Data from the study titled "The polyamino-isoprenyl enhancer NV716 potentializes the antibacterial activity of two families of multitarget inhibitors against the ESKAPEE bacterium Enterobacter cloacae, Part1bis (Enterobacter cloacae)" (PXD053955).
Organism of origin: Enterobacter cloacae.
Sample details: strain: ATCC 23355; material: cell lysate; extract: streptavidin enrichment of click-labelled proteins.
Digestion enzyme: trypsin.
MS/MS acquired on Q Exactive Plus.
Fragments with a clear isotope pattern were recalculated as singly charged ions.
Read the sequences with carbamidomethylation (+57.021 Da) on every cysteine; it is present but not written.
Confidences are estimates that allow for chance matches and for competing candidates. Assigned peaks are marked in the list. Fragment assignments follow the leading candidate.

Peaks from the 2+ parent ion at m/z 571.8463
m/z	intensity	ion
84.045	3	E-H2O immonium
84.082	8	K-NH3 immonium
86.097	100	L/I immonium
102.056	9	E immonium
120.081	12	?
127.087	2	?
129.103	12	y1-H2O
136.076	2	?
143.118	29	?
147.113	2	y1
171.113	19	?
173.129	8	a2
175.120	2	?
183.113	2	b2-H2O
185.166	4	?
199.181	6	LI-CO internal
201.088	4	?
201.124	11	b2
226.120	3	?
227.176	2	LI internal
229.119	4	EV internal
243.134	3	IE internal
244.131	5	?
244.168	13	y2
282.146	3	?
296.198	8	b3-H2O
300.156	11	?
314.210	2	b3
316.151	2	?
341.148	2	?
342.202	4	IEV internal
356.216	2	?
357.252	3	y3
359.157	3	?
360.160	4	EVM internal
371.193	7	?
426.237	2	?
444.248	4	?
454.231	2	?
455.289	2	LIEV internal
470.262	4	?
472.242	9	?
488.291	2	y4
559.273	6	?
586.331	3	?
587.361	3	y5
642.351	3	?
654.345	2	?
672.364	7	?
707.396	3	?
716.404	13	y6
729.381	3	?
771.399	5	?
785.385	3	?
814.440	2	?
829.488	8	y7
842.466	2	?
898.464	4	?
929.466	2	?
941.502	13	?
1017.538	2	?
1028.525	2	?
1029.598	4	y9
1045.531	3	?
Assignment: LSLIEVMLPK (high, 99%)
Mods: none
Elemental formula: C53H95N11O14S
Observed mass: 1141.678 Da